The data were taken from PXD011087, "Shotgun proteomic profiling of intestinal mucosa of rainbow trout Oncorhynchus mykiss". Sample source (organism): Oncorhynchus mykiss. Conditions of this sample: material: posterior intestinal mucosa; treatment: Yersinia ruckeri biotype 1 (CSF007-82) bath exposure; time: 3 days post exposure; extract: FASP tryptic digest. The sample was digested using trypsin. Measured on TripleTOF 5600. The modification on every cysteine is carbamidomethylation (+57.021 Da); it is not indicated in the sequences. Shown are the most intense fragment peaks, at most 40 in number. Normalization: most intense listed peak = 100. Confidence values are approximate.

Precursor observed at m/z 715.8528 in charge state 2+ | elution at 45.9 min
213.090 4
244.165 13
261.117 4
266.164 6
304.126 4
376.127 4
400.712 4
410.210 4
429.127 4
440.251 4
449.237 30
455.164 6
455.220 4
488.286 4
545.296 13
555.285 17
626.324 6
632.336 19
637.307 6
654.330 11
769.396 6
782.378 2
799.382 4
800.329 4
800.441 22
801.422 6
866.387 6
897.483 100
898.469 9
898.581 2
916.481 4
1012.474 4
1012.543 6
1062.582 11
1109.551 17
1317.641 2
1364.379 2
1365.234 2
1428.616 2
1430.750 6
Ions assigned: 897.483 y9+ | 449.237 y9++ | 800.441 y8+ | 632.336 y6+ | 1109.551 y11+ | 555.285 y11++ | 244.165 y2+ | 304.126 b3-H2O+ | 400.712 y8++ | 488.286 y4+
Peptide call: GTYPDPPASGPFPK [90%]
Elemental formula: C67H95N15O20; Calculated mass: 1429.6878 Da; Precursor error: +2.3 ppm; Explained intensity: 59%; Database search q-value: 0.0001; Neutral mass: 1429.691 Da